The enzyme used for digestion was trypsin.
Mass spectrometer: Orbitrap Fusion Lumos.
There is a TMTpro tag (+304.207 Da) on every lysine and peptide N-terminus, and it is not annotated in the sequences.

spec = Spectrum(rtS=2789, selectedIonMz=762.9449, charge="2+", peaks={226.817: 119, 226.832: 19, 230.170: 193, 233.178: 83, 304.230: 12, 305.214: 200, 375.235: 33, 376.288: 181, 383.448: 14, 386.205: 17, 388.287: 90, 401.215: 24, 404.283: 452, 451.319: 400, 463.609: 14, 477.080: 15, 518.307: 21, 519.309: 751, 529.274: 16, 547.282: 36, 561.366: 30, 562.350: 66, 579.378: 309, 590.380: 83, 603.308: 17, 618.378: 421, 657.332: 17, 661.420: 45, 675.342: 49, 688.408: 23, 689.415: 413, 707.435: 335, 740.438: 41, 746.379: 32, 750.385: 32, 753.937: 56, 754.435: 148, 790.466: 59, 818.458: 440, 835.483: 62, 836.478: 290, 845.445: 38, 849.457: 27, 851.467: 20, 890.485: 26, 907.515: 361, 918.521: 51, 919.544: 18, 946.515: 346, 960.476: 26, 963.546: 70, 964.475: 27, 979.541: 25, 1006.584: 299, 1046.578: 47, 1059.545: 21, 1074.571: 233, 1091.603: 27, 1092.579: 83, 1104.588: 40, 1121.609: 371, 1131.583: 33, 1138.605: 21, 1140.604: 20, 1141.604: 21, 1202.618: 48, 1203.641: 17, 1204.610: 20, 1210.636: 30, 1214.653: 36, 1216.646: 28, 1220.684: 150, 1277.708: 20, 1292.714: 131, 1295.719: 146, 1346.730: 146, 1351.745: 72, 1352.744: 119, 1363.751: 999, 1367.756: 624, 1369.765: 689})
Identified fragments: 451.319 -> y1 +K, 579.378 -> y2 +Q, 707.435 -> y3 +Q, 836.478 -> y4 +E, 907.515 -> y5 +A, 1006.584 -> y6 +V, 1121.609 -> y7 +D, 404.283 -> b1 +V, 519.309 -> b2 +D, 618.378 -> b3 +V, 689.415 -> b4 +A, 818.458 -> b5 +E, 946.515 -> b6 +Q, 1074.571 -> b7 +Q, 561.366 -> y2-H2O, 562.350 -> y2-NH3, 890.485 -> y5-NH3, 1104.588 -> y7-NH3, 376.288 -> a1, 590.380 -> a3, 661.420 -> a4, 790.466 -> a5, 918.521 -> a6, 1046.578 -> a7, 753.937 -> parent-H2O++, 754.435 -> parent-NH3++, 305.214 -> tag ion
Ranked matches:
1. VDVAEQQK, 99%
Elemental formula: C54[13C]14H115N13[15N]4O21
Theoretical neutral mass: 1523.8805 Da
Precursor error: -3.4 ppm
Matched intensity: 58%
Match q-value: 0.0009
Measured neutral mass: 1523.875 Da
Order not shown by the fragments: none